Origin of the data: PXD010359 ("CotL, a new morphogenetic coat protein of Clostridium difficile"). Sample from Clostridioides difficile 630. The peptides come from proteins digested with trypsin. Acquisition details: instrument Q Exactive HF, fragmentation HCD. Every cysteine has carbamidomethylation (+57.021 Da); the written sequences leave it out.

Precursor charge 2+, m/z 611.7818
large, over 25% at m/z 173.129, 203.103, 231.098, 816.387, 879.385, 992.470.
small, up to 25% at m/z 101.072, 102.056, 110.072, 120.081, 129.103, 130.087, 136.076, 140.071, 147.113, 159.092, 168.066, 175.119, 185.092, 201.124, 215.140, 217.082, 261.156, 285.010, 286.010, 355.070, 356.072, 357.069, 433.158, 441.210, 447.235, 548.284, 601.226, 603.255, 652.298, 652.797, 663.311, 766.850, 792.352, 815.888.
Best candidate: TEISEDTWNK
Certainty: 99%
PTMs: none
Molecular formula: C52H79N13O21
Monoisotopic mass: 1221.5513 Da
Precursor mass error: -1.9 ppm
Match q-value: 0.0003
Source protein: Sporulation protein (CD630_27170, Q183F0)
Protein's organism: Clostridioides difficile
Stretches of unproven order: T1-E2
Fragment assignments: 102.056: immonium E, 129.103: y1-H2O, 130.087: y1-NH3, 147.113: y1, 159.092: immonium W, 173.129: IS-CO internal, 201.124: IS internal, 203.103: a2, 217.082: SE internal, 231.098: b2, 261.156: y2, 433.158: SEDT internal, 447.235: y3, 548.284: y4, 663.311: y5, 792.352: y6, 879.385: y7, 992.470: y8